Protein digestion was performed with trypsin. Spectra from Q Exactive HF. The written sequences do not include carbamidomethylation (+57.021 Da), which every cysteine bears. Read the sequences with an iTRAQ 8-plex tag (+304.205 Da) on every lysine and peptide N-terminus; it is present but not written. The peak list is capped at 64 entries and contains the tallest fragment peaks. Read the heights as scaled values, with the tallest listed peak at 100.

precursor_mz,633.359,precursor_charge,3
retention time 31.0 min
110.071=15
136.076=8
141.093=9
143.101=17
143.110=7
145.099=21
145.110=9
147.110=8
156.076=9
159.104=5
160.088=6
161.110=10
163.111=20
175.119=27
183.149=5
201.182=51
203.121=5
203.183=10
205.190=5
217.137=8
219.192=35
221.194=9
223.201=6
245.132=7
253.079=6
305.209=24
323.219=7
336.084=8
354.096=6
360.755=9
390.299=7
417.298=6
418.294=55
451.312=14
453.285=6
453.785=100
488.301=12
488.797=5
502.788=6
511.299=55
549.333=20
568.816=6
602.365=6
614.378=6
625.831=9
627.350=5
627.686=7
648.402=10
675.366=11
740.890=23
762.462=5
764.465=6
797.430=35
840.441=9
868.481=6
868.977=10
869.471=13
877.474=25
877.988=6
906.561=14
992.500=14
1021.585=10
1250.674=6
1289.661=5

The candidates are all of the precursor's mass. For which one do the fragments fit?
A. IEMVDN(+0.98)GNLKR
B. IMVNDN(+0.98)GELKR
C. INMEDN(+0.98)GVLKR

B, IMVNDN(+0.98)GELKR. Matched b and y ions: 4 for A, 16 for B and 4 for C.

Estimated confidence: very strong, 99%
Fragment assignments: 175.119 y1, 305.209 cleaved tag, 360.755 y3 2+, 390.299 a1, 418.294 b1, 453.785 y5 2+, 502.788 y6-NH3 2+, 511.299 y6 2+, 549.333 b2, 568.816 y7 2+, 625.831 y8 2+, 627.350 precursor-H2O 3+, 627.686 precursor-NH3 3+, 648.402 b3, 675.366 y9 2+, 740.890 y10 2+, 877.474 b5, 906.561 y5, 992.500 b6, 1021.585 y6, 1250.674 y8